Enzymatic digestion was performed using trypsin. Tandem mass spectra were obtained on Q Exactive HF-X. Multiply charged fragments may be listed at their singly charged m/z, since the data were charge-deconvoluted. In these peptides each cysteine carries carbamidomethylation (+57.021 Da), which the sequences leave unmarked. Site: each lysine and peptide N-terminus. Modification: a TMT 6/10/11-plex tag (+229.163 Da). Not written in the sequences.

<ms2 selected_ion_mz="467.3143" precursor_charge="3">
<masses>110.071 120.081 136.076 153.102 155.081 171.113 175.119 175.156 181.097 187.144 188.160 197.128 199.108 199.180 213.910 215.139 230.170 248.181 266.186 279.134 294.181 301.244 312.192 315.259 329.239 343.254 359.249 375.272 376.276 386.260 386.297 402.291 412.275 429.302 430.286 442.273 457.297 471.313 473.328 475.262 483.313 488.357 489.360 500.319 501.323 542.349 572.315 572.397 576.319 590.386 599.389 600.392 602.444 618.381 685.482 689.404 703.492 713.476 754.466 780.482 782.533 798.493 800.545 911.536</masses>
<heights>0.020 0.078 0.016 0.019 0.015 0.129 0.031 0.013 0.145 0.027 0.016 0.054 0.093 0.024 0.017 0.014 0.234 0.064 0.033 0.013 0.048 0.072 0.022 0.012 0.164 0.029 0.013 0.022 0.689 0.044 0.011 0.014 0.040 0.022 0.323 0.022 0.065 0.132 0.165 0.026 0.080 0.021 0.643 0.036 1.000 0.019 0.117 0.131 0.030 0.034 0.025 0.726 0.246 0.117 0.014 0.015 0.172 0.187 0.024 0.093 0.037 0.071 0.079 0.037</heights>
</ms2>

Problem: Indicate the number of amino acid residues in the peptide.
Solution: The peptide has 9 residues.

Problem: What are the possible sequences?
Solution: VTAVPTLLK - firm

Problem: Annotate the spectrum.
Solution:
171.113: int AV
181.097: int PT-H2O
187.144: int TL-CO
197.128: int VP
199.108: int PT
215.139: int TL
230.170: cleaved tag
294.181: int PTL-H2O
301.244: a1
312.192: int PTL
329.239: b1
359.249: y1-NH3
376.276: y1
402.291: a2
412.275: b2-H2O
430.286: b2
473.328: a3
483.313: b3-H2O
489.360: y2
501.323: b3
572.397: a4
600.392: b4
602.444: y3
685.482: y4-H2O
703.492: y4
780.482: b6-H2O
782.533: y5-H2O
798.493: b6
800.545: y5

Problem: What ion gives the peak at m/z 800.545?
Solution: That peak, m/z 800.545, is y5: the last 5 residues (PTLLK), charge 1+.

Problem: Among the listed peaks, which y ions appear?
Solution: y1, y2, y3, y4 and y5.

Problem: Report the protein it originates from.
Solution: Thioredoxin domain-containing protein 17 (TXNDC17, Q9BRA2), residues 90 to 98.

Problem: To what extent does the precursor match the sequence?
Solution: With a calculated m/z of 467.3145, the error comes to -0.4 ppm.